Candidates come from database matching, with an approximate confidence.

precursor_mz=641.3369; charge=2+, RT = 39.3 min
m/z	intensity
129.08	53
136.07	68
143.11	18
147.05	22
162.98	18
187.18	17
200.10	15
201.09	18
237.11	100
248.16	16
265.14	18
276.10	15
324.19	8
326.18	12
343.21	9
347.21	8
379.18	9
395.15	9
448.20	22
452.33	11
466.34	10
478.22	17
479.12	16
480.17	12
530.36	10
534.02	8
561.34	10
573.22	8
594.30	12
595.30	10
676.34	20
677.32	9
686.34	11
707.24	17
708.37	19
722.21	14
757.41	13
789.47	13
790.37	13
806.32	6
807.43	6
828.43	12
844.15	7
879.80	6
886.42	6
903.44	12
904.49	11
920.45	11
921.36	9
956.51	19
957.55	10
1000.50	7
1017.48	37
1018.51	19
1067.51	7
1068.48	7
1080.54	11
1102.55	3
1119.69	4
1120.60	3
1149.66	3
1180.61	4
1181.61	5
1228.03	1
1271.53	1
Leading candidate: TYNNLDITVTK - 99%
PTMs: none
Elemental formula: C56H92N14O20
Bonds covered: 10 of 10
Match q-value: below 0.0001
Precursor neutral mass: 1280.659 Da
Annotated peaks:
- 129.08: y1-18
- 136.07: imm(Y)
- 147.05: y1
- 237.11: a2
- 248.16: y2
- 265.14: b2
- 347.21: y3
- 379.18: b3
- 395.15: y7^2
- 448.20: y4
- 452.33: y8^2
- 561.34: y5
- 676.34: y6
- 677.32: y6 M+1
- 789.47: y7
- 806.32: a7
- 886.42: y8-17
- 903.44: y8
- 1000.50: y9-17
- 1017.48: y9
- 1018.51: y9 M+1
- 1180.61: y10

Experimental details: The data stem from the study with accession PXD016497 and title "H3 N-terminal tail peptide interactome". The biological material was derived from Xenopus laevis. Experimental condition: material: egg extract; extract: biotinylated H3.3 N-terminal tail peptide pull-down, streptavidin beads. Protease used: trypsin. Acquired on Orbitrap Fusion with HCD. Fragment m/z values are accurate only to about 0.5.